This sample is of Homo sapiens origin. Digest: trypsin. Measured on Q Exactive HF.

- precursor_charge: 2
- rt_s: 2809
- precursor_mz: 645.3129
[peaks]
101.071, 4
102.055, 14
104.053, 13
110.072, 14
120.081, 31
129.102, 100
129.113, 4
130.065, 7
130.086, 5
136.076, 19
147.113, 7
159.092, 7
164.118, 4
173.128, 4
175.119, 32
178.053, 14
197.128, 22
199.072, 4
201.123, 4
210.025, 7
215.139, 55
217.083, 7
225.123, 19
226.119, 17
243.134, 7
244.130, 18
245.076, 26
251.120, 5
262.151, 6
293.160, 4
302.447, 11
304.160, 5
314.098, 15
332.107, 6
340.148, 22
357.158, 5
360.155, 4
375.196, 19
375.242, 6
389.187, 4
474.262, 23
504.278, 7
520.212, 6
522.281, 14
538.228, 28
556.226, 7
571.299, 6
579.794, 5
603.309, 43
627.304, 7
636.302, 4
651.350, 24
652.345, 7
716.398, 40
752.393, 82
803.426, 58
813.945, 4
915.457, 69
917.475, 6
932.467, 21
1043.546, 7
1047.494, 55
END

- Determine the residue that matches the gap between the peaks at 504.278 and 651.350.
  Taking the difference yields 147.072, in agreement with phenylalanine (F), residue mass 147.068.

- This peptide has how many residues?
  10 amino acid residues.

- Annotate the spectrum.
  y1	175.119
y2	262.151
y4	504.278
y5	651.350
y6	752.393
y7	915.457
y8	1043.546
y8++	522.281
y9++	579.794
b4	538.228
b3-H2O	357.158
precursor-H2O++	636.302
Imm-E	102.055
Imm-M	104.053
Imm-F	120.081
Imm-R	129.113
Imm-Y	136.076

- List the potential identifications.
  MDKYTFELSR - 0.99

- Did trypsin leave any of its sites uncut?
  Cleavage was missed after K3, for a total of 1.